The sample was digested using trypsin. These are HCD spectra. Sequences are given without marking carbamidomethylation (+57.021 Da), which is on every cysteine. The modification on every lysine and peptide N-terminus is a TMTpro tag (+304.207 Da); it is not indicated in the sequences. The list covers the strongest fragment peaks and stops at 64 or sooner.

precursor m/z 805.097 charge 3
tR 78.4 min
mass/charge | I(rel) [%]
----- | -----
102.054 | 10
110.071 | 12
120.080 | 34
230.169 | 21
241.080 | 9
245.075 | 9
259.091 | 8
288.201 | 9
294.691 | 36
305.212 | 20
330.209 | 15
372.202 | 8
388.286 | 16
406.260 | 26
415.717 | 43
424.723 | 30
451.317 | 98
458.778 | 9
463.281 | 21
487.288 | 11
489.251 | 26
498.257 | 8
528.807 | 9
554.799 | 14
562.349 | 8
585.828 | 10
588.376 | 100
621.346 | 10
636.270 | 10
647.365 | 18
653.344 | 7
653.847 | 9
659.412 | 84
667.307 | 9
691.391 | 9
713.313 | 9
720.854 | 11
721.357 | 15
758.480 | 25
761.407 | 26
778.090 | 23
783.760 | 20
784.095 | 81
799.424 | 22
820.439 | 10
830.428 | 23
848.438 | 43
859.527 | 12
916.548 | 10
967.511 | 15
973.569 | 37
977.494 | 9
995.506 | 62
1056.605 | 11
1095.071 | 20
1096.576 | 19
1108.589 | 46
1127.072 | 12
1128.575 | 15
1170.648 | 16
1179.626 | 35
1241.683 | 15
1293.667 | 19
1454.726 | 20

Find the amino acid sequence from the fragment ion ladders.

For precursor m/z 805.097 and charge 3+: neutral mass 2412.269 Da.

Stepping through the y ions from the C-terminus, beginning from water plus a proton (19.018):
y1 451.317: +432.299 = K(+304.21)
y2 588.376: +137.059 = H
y3 659.412: +71.036 = A
y4 758.480: +99.068 = V
y5 859.527: +101.047 = T
y6 916.548: +57.021 = G
y7 973.569: +57.021 = G
Spacing between the final y ion and MH+: 1439.71 = an unassigned stretch

b-ion ladder, read starting at the N-terminus, from a single proton (1.007):
b1 406.260: +405.253 = T with the terminal +304.21
b2 463.281: +57.021 = G
b4 647.365: +184.084 = perhaps P + S (order unknown)
b5 761.407: +114.042 = N
b6 848.438: +87.031 = S
b7 995.506: +147.068 = F
b8 1108.589: +113.083 = L/I
b9 1179.626: +71.037 = A
b10 1293.667: +114.041 = N

From b 1293.667, y 973.569 and the neutral mass: 147.05 = M(+15.99)

Result: TG[gap 184.084]NSFLANM(ox)GGTVAHK, incomplete where a mass is shown. Leu and Ile weigh the same, so both are written L.

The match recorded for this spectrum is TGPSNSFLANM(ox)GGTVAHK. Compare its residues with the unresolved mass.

184.084: PS, 184.085 by calculation
Whole peptide: calculated 2412.272 Da, measured 2412.269.

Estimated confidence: 99%
Fragment assignments:
- y1, 451.317
- y2, 588.376
- y2 2+, 294.691
- y3, 659.412
- y3 2+, 330.209
- y4, 758.480
- y5, 859.527
- y6, 916.548
- y6 2+, 458.778
- y7, 973.569
- y7 2+, 487.288
- y10 2+, 653.344
- b1, 406.260
- b2, 463.281
- b4, 647.365
- b5, 761.407
- b6, 848.438
- b7, 995.506
- b8, 1108.589
- b9, 1179.626
- b10, 1293.667
- y8-CH4SO, 1056.605
- y9-CH4SO, 1170.648
- y10-CH4SO, 1241.683
- y10-CH4SO 2+, 621.346
- b6-H2O, 830.428
- b7-H2O, 977.494
- a6, 820.439
- a7, 967.511
- prec-CH4SO 3+, 783.760
- prec-NH3 3+, 799.424
- Imm-H, 110.071
- Imm-F, 120.080
- cleaved tag, 305.212
- y10 2+ M+1, 653.847